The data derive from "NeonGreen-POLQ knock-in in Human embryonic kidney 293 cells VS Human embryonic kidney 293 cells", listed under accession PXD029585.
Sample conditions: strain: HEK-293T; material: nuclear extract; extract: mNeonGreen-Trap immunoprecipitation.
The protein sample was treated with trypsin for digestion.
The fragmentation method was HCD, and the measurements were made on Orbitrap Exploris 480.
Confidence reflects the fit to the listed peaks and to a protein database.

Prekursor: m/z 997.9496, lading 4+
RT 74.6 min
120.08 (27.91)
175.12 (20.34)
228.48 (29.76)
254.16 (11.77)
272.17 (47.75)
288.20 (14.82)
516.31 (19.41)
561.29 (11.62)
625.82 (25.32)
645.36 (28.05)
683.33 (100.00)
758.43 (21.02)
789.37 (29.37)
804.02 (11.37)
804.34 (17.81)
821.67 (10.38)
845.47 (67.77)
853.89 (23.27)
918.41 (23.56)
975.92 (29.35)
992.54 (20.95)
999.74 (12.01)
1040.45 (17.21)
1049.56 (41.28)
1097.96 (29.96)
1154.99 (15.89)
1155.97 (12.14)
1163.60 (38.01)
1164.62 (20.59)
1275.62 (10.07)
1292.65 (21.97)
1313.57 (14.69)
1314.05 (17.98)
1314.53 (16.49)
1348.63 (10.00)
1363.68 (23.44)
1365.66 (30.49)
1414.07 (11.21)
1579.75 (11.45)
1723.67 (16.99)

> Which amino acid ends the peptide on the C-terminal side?
Arginine (R).

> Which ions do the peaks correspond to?
y(1) +R (175.12) | y(2) +L (288.20) | y(4) +EV (516.31) | y(5) +E (645.36) | y(6) +L (758.43) | y(7) +S (845.47) | y(8) +F (992.54) | y(9) +G (1049.56) | y(10) +N (1163.60) | y(11) +E (1292.65) | y(12) +A (1363.68) | y(14) +SE (1579.75) | b(2) +RP (254.16) | b(9)^2 (561.29) | b(10)^2 +E (625.82) | b(11) +D (1365.66) | b(11)^2 (683.33) | b(13)^2 +PD (789.37) | b(14)^2 +E (853.89) | b(15)^2 +E (918.41) | b(16)^2 +D (975.92) | b(17)^2 +E (1040.45) | b(18)^2 +D (1097.96) | b(19)^2 +N (1154.99) | b(20)^3 +T (804.02) | b(26)^3 (999.74) | y(11)-NH3 (1275.62) | b(11)-NH3 (1348.63) | imm. F (120.08)

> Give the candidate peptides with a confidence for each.
RPWRPEEAVEDPDEEDEDNTSEAENGFSLEEVLR
Reliability: confident, 99%
Not ruled out: -